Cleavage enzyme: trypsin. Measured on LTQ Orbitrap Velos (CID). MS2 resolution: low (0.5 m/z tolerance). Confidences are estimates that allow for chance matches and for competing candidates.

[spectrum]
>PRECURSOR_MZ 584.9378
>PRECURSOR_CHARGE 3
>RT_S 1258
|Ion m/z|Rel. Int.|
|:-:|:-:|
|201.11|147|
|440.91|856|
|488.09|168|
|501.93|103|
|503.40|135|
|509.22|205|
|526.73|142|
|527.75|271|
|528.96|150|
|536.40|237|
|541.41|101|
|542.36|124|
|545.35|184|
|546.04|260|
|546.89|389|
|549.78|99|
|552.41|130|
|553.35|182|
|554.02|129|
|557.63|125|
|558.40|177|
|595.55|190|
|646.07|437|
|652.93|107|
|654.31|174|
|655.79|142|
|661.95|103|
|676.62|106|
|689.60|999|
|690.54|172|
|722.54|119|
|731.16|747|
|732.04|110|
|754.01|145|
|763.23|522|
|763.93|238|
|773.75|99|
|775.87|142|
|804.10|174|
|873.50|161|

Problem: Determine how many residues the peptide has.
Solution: A total of 16 residues.

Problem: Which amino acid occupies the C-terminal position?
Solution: K, lysine.

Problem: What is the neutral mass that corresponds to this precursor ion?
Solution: The value is 1751.792 Da, the product of (m/z − 1.00728) and 3.

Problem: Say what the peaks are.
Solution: 722.54 y6, 440.91 y8++ +TG, 526.73 y10++ +GD, 595.55 y11++ +H, 646.07 y12++ +T, 689.60 y13++ +S, 763.23 y14++ +M(+15.99), 509.22 y14+++, 546.89 y15+++ +L, 873.50 b8, 804.10 b15++, 201.11 a2

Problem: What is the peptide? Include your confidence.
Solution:
- DLM(+15.99)STHGDTGRQYAGK (confidence 99%)

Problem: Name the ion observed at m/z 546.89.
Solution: The signal at m/z 546.89 is annotated y15+++: the last 15 residues (LMSTHGDTGRQYAGK), charge 3+.

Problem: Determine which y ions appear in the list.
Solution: y6, y8, y10, y11, y12, y13, y14 and y15.

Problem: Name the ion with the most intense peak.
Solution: What appears at m/z 689.60 is y13++, namely the last 13 residues (STHGDTGRQYAGK), charge 2+.

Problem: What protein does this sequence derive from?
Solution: Heme-binding protein (FQA18_01475, A0A558GF54), residues 173 to 188 (shared; other genes: 2).